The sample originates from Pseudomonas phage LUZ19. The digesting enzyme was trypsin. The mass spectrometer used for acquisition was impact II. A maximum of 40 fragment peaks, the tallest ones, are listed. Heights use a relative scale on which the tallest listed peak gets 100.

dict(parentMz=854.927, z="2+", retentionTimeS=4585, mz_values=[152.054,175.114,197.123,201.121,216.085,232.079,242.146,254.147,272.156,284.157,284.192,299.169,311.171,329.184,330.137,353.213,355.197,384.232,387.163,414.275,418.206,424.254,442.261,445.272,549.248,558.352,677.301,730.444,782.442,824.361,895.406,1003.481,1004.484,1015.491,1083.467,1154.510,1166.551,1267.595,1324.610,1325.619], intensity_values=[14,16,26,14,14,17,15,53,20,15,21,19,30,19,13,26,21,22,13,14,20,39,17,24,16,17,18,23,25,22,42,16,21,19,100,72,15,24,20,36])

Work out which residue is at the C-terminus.
That is arginine (R).

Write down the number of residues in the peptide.
Residues: 17.

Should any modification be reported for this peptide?
None to report.

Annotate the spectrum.
y4 = 418.206; y5 +M = 549.248; y6 +Q = 677.301; y7 +F = 824.361; y8 +A = 895.406; y10 +GM = 1083.467; y11 +A = 1154.510; y12 +L = 1267.595; y13 +G = 1324.610; b3 +ASI = 272.156; b5 +LG = 442.261; b3-18 = 254.147; b5-18 = 424.254; internal SI = 201.121; internal GLAG = 299.169

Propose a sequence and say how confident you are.
ASILGLAGMAFQMGEGR - 99%

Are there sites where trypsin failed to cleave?
No missed cleavages.

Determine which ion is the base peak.
m/z 1083.467 is due to y10, that is, the last 10 residues (GMAFQMGEGR), charge 1+.

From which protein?
Internal virion protein (gp36, A9J7C3), residues 818 to 834.